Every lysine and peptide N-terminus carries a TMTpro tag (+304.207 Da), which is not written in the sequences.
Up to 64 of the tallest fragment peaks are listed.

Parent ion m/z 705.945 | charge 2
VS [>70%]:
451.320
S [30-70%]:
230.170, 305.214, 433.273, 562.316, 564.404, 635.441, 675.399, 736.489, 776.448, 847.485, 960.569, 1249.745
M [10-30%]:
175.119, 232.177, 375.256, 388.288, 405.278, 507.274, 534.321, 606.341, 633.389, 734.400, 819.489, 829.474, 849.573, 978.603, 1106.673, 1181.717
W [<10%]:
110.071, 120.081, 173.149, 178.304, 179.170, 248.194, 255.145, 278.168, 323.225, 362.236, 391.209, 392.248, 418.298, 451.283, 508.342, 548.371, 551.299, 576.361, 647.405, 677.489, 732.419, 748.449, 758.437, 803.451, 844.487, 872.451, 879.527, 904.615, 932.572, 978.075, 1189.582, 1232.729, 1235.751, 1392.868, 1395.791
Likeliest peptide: QELTALK
Conf.: very strong, 99%
Modifications: only the fixed ones
Explained intensity: 59%
Bonds covered: 6 of 6
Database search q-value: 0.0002
Protein: General vesicular transport factor p115 (Uso1, Q9Z1Z0)
Organism: Mus musculus
Observed mass: 1409.875 Da
Order not fixed by the main ion series: none
Labelled peaks: {"cleaved tag": 305.214, "a1": 405.278, "b1": 433.273, "y1": 451.320, "a2": 534.321, "b2": 562.316, "y2": 564.404, "y3": 635.441, "a3": 647.405, "b3": 675.399, "y4": 736.489, "a4": 748.449, "b4-H2O": 758.437, "b4": 776.448, "a5": 819.489, "b5-H2O": 829.474, "b5": 847.485, "y5": 849.573, "a6": 932.572, "b6": 960.569}

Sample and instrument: Sample source (organism): Mus musculus. Conditions of this sample: strain: C57BL/6J; genotype: wild type; mixed in run: ages 6, 15, 24 and 30 months. Protease used: trypsin. Instrument for these spectra: Orbitrap Fusion Lumos.